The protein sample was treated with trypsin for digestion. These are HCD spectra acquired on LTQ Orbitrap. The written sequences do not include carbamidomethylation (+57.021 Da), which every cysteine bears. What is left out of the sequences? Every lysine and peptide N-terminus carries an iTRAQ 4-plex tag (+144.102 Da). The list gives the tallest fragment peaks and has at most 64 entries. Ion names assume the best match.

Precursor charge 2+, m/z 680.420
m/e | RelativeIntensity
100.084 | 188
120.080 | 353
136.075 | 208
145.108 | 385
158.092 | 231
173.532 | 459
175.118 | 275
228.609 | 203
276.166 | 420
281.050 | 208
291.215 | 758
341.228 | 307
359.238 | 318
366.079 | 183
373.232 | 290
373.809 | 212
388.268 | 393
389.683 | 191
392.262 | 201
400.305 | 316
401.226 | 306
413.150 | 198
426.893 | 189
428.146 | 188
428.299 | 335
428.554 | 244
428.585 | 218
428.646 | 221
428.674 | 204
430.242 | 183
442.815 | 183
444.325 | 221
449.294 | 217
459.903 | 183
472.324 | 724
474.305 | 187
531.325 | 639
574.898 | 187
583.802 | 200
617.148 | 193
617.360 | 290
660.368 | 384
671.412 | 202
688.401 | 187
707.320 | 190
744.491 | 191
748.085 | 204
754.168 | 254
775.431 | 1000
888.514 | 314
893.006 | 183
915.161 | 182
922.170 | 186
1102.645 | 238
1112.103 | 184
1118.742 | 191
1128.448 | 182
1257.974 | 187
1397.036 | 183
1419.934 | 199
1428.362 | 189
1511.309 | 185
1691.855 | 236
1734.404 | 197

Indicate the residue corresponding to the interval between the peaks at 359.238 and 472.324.
Here the gap is 113.086, a match for leucine or isoleucine (L/I) with its residue mass of 113.084.

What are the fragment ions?
y1 +R at 175.12, y2 +T at 276.17, y5 +LVE at 617.36, y6 +A at 688.40, y7 +S at 775.43, y8 +L at 888.51, y10 +TL at 1102.65, b2 +IT at 359.24, b3 +L at 472.32, y1-17 at 158.09, b2-18 at 341.23, a3 at 444.33, prec-18^2+ at 671.41, tag ion at 145.11

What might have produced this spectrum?
ITLLSALVETR
ID confidence: 0.99

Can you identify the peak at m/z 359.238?
mz=359.238; ion=b2; description=the first 2 residues (IT), charge 1+

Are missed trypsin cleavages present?
The peptide contains none.

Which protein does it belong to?
Alpha-1-antichymotrypsin (SERPINA3, P01011), residues 380 to 390.

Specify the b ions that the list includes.
b2 and b3.